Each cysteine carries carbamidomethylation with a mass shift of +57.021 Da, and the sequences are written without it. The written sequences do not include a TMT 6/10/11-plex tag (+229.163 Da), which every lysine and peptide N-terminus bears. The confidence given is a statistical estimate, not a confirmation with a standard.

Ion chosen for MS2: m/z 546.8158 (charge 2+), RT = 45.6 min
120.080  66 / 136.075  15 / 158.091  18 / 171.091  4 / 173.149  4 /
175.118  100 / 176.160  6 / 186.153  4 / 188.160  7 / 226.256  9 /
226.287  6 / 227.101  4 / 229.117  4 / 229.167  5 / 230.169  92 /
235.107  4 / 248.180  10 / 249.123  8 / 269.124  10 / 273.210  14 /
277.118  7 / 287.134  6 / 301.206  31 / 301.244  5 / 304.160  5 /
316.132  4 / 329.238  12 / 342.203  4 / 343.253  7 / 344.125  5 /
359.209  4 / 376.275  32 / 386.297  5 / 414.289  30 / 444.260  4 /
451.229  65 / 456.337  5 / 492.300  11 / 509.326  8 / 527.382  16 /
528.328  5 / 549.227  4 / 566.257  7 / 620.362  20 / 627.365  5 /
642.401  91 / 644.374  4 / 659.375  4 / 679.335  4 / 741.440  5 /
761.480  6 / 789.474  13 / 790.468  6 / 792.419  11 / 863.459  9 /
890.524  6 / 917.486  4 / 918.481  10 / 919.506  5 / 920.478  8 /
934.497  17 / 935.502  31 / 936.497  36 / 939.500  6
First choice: ALLDFER (near certain, 99%)
Chemical formula: C47[13C]4H82N11[15N]O14; Calculated monoisotopic mass: 1091.6178 Da; Mass error: -0.7 ppm; Share of listed intensity explained: 62%; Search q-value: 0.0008; Protein match: Small G protein signaling modulator 3 (SGSM3, Q96HU1); Taxon: Homo sapiens; Neutral mass: 1091.617 Da; Residues the ladder does not order: none
Peak assignments: 175.118 is y(1); 230.169 is tag ion; 642.401 is b(4); 120.080 is imm. F; 451.229 is y(3); 301.206 is b(1); 414.289 is b(2); 158.091 is y(1)-17; 527.382 is b(3); 273.210 is a(1); 789.474 is b(5); 792.419 is y(6); 249.123 is int FE-28; 277.118 is int FE; 566.257 is y(4); 287.134 is y(2)-17; 304.160 is y(2); 386.297 is a(2); 679.335 is y(5); 229.117 is int LD; 342.203 is int LLD; 549.227 is y(4)-17

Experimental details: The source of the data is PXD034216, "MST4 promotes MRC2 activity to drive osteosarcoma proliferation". The sample material stems from Homo sapiens. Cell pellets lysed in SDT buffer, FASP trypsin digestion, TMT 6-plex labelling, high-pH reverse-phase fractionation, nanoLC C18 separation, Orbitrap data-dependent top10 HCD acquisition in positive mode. Proteolysis: trypsin. Fragmentation by HCD; spectra measured on Orbitrap Fusion.